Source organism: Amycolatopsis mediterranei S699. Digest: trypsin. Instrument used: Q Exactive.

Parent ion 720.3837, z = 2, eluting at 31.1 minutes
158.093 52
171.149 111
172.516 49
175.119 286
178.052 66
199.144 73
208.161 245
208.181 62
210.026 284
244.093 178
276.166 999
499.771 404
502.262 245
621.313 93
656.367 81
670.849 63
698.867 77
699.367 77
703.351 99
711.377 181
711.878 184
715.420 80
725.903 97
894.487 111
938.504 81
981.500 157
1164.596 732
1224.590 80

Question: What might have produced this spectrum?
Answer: VVNESGPVRPETR - firm

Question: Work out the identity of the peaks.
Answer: 158.093: y1-NH3; 171.149: a2; 175.119: y1; 199.144: b2; 244.093: int NE; 276.166: y2; 499.771: y9 2+; 502.262: y4; 621.313: y11 2+; 670.849: y12 2+; 711.377: parent-H2O 2+; 711.878: parent-H2O 2+ isotope; 938.504: b9; 1164.596: b11; 1224.590: y11-NH3

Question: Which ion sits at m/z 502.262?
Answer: Ion y4 is the peak at m/z 502.262: the last 4 residues (PETR), charge 1+.

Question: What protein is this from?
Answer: LacI family transcriptional regulator (RAM_22340, A0A9R0NYG2), residues 39 to 51.

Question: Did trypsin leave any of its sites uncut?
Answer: Count: 0.

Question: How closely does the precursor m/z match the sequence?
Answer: The deviation from the calculated m/z of 720.3837 is 0.0 ppm.